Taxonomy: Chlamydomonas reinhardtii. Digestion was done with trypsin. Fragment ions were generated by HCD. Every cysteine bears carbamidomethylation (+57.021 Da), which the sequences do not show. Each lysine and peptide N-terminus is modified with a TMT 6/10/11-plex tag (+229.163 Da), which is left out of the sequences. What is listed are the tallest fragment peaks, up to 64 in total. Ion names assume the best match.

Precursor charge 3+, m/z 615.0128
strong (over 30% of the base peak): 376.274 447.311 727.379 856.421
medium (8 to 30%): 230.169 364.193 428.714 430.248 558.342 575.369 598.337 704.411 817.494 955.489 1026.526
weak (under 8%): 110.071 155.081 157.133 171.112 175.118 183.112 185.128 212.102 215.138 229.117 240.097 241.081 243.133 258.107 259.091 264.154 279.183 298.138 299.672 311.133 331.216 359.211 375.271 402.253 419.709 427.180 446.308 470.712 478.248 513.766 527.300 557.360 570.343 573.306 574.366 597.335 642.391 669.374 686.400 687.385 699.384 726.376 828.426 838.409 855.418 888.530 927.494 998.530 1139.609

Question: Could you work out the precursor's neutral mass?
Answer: 1842.017 Da, i.e. (m/z − 1.00728) × 3.

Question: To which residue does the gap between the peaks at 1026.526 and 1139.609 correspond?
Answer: Measured gap 113.083 versus residue mass 113.084: a match to leucine or isoleucine (L/I).

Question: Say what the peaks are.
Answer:
157.133  int(AL-CO)
171.112  int(VA)
185.128  int(AL)
215.138  int(LE-CO)
229.117  int(EV)
230.169  whole tag
240.097  int(EQ-H2O)
241.081  int(EE-H2O)
243.133  int(LE)
258.107  int(EQ)
259.091  int(EE)
298.138  int(PAE)
331.216  a1
359.211  b1
376.274  y1
402.253  a2
427.180  int(PAEE)
430.248  b2
447.311  y2
527.300  b3
557.360  y3-H2O
558.342  y3-NH3
570.343  a4
575.369  y3
598.337  b4
686.400  y4-H2O
687.385  y4-NH3
699.384  a5
704.411  y4
727.379  b5
817.494  y5
828.426  a6
838.409  b6-H2O
856.421  b6
888.530  y6
927.494  a7
955.489  b7
998.530  a8
1026.526  b8
1139.609  b9

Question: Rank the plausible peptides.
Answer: EAPAEEVALEQAK (prob. 0.99)

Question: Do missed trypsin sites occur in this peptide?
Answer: Missed sites: 0.

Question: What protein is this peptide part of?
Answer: PF6 protein (CHLRE_10g434400v5, Q9ATK5), residues 211 to 223.

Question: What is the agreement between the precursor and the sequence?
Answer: Calculated m/z: 615.0120; error: +1.4 ppm.

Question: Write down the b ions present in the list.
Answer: b1, b2, b3, b4, b5, b6, b7, b8 and b9.